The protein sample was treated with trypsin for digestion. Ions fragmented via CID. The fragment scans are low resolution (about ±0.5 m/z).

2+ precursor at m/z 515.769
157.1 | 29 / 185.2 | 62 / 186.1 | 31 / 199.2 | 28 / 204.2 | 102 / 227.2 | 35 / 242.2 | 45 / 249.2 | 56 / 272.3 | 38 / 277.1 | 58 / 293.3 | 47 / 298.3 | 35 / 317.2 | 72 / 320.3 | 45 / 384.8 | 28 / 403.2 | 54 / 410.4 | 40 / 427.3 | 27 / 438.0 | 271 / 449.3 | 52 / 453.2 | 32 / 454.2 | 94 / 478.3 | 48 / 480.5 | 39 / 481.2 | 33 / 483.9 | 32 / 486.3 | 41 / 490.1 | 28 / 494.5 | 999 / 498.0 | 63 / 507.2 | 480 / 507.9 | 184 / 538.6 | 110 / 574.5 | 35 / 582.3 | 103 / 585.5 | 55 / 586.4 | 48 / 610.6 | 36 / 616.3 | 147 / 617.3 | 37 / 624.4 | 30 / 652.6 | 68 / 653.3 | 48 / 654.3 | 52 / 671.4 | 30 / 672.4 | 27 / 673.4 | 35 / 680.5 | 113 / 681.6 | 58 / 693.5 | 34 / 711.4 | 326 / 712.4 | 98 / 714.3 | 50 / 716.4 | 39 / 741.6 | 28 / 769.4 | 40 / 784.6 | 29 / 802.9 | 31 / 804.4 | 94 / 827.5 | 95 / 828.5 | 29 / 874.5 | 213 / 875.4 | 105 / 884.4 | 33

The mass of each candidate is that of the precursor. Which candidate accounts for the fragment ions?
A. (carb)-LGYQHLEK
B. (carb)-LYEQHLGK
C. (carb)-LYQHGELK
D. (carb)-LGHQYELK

The answer is B, (carb)-LYEQHLGK. How many b and y ions match? 5 for A, 14 for B, 8 for C and 6 for D.

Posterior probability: 85%
Fragment annotation:
  204.2 y2 +GK
  317.2 y3 +L
  454.2 y4 +H
  582.3 y5 +Q
  711.4 y6 +E
  874.5 y7 +Y
  438.0 y7++
  157.1 b1 +(carb)-L
  449.3 b3 +YE
  714.3 b5 +QH
  827.5 b6 +L
  884.4 b7 +G
  507.2 p-H2O++
  712.4 y6 isotope
  828.5 b6 isotope
  875.4 y7 isotope